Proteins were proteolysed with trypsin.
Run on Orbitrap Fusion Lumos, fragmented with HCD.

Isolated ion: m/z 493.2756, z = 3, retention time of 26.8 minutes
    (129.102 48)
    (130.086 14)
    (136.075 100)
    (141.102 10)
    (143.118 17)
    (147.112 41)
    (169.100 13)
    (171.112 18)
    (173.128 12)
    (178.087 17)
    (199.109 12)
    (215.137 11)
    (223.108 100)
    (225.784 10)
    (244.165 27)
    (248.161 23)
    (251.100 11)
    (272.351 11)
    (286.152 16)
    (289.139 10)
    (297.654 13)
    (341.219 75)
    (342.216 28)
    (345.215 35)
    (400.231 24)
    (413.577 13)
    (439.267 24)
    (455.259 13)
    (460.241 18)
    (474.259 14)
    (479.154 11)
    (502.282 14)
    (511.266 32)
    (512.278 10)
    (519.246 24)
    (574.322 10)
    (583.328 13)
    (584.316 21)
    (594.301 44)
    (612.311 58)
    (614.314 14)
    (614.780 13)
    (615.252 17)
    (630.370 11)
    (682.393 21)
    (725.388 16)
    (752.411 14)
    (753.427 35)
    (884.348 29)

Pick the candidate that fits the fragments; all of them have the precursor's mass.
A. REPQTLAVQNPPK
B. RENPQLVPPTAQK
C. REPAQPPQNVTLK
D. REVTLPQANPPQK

A: REPQTLAVQNPPK.

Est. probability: 99%
Ion assignments:
341.22 y3
612.31 b5
129.10 y1-H2O
594.30 b5-H2O
147.11 y1
753.43 y7
511.27 b4
244.17 y2
682.39 y6
584.32 a5
171.11 y3(2+)
286.15 b2
725.39 b6
130.09 y1-NH3
455.26 y4
297.65 b5-H2O(2+)
583.33 y5
512.28 b9(2+)